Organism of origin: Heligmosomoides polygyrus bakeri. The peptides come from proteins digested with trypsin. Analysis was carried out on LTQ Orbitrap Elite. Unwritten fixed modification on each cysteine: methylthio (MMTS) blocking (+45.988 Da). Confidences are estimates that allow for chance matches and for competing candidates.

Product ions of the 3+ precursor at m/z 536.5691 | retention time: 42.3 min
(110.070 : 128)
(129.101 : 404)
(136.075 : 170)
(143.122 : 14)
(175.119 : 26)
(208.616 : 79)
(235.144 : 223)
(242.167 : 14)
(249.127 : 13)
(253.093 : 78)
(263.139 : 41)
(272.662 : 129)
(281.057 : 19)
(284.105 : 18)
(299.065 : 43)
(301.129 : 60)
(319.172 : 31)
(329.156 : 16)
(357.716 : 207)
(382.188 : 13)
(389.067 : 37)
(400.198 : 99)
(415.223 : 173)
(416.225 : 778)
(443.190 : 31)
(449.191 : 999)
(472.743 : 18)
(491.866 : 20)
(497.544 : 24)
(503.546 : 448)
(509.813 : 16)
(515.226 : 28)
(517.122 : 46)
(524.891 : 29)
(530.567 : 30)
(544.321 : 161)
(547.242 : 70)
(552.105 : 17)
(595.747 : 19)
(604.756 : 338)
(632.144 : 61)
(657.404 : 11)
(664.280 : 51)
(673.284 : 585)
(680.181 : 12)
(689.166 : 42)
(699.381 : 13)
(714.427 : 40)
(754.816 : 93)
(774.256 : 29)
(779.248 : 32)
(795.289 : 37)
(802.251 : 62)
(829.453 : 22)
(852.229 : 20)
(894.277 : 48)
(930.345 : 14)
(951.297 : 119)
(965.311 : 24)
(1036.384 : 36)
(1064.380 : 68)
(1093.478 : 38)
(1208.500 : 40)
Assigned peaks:
y1 +R	175.12
y3 +GS	319.17
y4 +P	416.23
y4^2+	208.62
y5 +K	544.32
y5^2+	272.66
y6 +I	657.40
y7 +G	714.43
y7^2+	357.72
y8 +D	829.45
y9^2+ +D	472.74
y10 +C	1093.48
y10^2+	547.24
y11 +D	1208.50
y11^2+	604.76
y12^2+ +H	673.28
y12^3+	449.19
y13^2+ +Y	754.82
y13^3+	503.55
b2 +VY	263.14
b3 +H	400.20
b4 +D	515.23
b6 +CD	779.25
b7 +D	894.28
b8 +G	951.30
b9 +I	1064.38
y11-H2O^2+	595.75
y12-H2O^2+	664.28
b3-H2O	382.19
a2	235.14
a9	1036.38
precursor-H2O^3+	530.57
internal HD	253.09
internal YH	301.13
immonium H	110.07
immonium Y	136.08
Proposed sequence: VYHDCDDGIKPGSR
Confidence in the match: 0.99
Also possible: none close
Elemental formula: C66H102N20O23S2
Precursor error: -0.8 ppm
Share of listed intensity explained: 81%
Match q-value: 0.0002
Precursor neutral mass: 1606.685 Da